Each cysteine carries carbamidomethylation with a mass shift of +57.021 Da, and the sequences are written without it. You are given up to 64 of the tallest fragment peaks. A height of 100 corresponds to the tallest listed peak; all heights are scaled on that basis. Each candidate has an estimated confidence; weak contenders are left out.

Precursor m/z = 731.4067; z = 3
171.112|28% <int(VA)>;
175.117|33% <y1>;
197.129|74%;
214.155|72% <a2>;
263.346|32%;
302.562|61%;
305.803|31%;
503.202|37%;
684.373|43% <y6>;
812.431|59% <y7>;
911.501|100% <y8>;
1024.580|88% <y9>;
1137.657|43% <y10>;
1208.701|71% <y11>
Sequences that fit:
* QIATLDDQVALIVQALTHSR (confidence 0.90)
Modified residues: none; Precursor error: +1.0 ppm; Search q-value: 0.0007

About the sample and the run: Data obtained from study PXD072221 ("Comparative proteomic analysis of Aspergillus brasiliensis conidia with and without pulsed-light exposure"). Origin (species): Aspergillus brasiliensis CBS 101740. Conditions of this sample: strain: CBS 101740; material: conidia; treatment: untreated control; dose: 0 J/cm2. Proteins were proteolysed with trypsin. The spectra were recorded on Q Exactive HF.